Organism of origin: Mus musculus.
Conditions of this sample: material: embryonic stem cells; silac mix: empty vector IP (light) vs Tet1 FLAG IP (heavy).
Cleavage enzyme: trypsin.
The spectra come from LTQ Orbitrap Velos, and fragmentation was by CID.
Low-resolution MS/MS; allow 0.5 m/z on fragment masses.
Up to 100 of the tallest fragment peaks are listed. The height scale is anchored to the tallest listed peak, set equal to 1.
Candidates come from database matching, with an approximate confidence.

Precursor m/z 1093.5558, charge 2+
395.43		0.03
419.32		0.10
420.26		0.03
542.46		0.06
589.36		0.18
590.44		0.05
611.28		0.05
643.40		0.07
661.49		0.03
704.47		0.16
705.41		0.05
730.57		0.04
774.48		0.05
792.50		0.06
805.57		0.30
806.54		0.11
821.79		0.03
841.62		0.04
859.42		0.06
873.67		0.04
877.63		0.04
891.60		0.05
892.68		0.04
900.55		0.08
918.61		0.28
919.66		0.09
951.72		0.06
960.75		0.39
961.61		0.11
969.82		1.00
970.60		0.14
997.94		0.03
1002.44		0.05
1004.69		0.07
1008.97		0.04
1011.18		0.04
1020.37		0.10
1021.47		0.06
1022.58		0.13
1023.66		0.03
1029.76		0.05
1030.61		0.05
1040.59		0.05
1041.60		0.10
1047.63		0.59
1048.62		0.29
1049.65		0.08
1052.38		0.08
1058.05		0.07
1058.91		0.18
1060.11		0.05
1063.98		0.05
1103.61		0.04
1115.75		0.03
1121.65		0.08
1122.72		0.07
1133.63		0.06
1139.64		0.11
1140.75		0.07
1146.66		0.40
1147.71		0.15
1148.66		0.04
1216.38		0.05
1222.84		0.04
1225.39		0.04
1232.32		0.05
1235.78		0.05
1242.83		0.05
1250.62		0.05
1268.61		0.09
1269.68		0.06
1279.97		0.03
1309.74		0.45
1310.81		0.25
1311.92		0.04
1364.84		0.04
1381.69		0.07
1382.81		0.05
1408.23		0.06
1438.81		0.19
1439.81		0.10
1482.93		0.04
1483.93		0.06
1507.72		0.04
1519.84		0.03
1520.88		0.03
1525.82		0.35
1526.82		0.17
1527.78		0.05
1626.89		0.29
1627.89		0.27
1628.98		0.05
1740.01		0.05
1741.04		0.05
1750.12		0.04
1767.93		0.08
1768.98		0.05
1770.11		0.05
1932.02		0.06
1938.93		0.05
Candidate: FTPTLTSEYVELTDGLYTK(+8)
ID confidence: 0.99
Chemical formula: C94[13C]6H152N18[15N]2O34; Theoretical neutral mass: 2185.0922 Da; Error: +2.2 ppm; Matched intensity: 74%; Cleavages seen: 13 of 18; Protein: Polynucleotide 5'-hydroxyl-kinase NOL9 (Nol9, Q3TZX8); Protein positions: 457-475; Neutral mass: 2185.097 Da; Order not shown by the fragments: P3-L5, G15-L16, Y17-K19
Peak assignments: y3 419.32 | y5 589.36 | y6 704.47 | y7 805.57 | y8 918.61 | y9 1047.63 | y10 1146.66 | y11 1309.74 | y12 1438.81 | y13 1525.82 | y14 1626.89 | y17++ 969.82 | y18++ 1020.37 | b6 661.49 | b8 877.63 | b9 1040.59 | b10 1139.64 | b11 1268.61 | b12 1381.69 | b13 1482.93 | b16 1767.93 | y8-H2O 900.55 | y9-NH3 1030.61 | y13-H2O 1507.72 | y17-H2O++ 960.75 | b5-H2O 542.46 | b6-H2O 643.40 | b7-H2O 730.57 | b8-H2O 859.42 | b9-H2O 1022.58 | b10-H2O 1121.65 | b11-H2O 1250.62 | y3 iso1 420.26 | y5 iso1 590.44 | y6 iso1 705.41 | y7 iso1 806.54 | y8 iso1 919.66 | b9-H2O iso1 1023.66 | y9 iso1 1048.62 | b10-H2O iso1 1122.72 | b10 iso1 1140.75 | y10 iso1 1147.71 | b11 iso1 1269.68 | y11 iso1 1310.81 | b12 iso1 1382.81 | y12 iso1 1439.81 | y13 iso1 1526.82 | y14 iso1 1627.89 | b16 iso1 1768.98